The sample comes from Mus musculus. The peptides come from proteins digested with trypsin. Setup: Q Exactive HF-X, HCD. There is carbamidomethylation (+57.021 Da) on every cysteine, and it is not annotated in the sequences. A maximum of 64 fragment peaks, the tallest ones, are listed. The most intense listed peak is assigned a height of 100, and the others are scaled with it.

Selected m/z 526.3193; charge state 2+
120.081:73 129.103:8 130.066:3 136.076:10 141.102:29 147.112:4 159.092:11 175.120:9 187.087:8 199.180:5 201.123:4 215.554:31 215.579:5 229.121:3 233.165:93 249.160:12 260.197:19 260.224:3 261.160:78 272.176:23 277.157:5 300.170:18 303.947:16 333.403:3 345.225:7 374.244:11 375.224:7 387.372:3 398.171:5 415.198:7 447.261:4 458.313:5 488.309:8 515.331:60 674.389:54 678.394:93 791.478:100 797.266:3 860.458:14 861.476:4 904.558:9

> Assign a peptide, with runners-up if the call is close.
FLLYGLLGR [99%]

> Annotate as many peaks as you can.
120.081  immonium F
136.076  immonium Y
175.120  y1+
233.165  a2+
249.160  int. LY-CO
261.160  b2+
277.157  int. LY
345.225  y3+
374.244  b3+
447.261  int. LLYG
458.313  y4+
515.331  y5+
678.394  y6+
791.478  y7+
904.558  y8+

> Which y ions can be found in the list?
y1, y3, y4, y5, y6, y7 and y8.